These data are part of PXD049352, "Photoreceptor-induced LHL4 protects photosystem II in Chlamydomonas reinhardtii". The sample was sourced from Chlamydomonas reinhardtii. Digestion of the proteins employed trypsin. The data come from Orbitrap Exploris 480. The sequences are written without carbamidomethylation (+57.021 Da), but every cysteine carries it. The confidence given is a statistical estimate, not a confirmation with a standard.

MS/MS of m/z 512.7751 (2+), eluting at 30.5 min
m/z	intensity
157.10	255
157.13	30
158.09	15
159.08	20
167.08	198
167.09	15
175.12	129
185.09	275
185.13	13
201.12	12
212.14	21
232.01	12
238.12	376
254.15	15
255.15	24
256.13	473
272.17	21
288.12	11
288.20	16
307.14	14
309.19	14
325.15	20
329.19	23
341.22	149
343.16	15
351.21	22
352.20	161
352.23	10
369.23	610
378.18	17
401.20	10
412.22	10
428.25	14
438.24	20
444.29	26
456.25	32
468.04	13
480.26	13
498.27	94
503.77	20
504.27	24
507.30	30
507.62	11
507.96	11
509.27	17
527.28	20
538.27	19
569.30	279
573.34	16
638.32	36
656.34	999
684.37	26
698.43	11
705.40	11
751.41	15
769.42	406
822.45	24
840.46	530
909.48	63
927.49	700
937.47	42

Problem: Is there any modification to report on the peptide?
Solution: No.

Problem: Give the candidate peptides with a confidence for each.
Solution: PSALSAEPPR
Certainty: near certain, 99%

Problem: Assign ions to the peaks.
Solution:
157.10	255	a2
157.13	30	internal AL-CO
158.09	15	y1-NH3
159.08	20	internal SA
167.08	198	b2-H2O
167.09	15	n/a
175.12	129	y1
185.09	275	b2
185.13	13	internal AL
201.12	12	internal LS
212.14	21	n/a
232.01	12	n/a
238.12	376	b3-H2O
254.15	15	n/a
255.15	24	y2-NH3
256.13	473	b3
272.17	21	y2
288.12	11	internal SAE
288.20	16	n/a
307.14	14	n/a
309.19	14	n/a
325.15	20	n/a
329.19	23	n/a
341.22	149	n/a
343.16	15	n/a
351.21	22	y3-H2O
352.20	161	y3-NH3
352.23	10	n/a
369.23	610	y3
378.18	17	n/a
401.20	10	internal LSAE
412.22	10	y8-NH3 2+
428.25	14	a5
438.24	20	b5-H2O
444.29	26	n/a
456.25	32	b5
468.04	13	n/a
480.26	13	y4-H2O
498.27	94	y4
503.77	20	precursor-H2O 2+
504.27	24	precursor-H2O 2+ isotope
507.30	30	n/a
507.62	11	n/a
507.96	11	n/a
509.27	17	b6-H2O
527.28	20	b6
538.27	19	n/a
569.30	279	y5
573.34	16	n/a
638.32	36	b7-H2O
656.34	999	n/a
684.37	26	n/a
698.43	11	n/a
705.40	11	n/a
751.41	15	y7-H2O
769.42	406	y7
822.45	24	y8-H2O
840.46	530	y8
909.48	63	y9-H2O
927.49	700	y9
937.47	42	n/a

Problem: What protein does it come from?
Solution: Uncharacterized protein (CHLRE_13g567600v5, A8HRZ4), residues 66 to 75.

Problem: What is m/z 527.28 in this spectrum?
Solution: The peak at m/z 527.28 belongs to b6, i.e. the first 6 residues (PSALSA), charge 1+.

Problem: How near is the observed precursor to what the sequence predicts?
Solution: The computed m/z is 512.7747; the error is therefore +0.7 ppm.

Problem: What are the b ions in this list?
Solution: b2, b3, b5 and b6.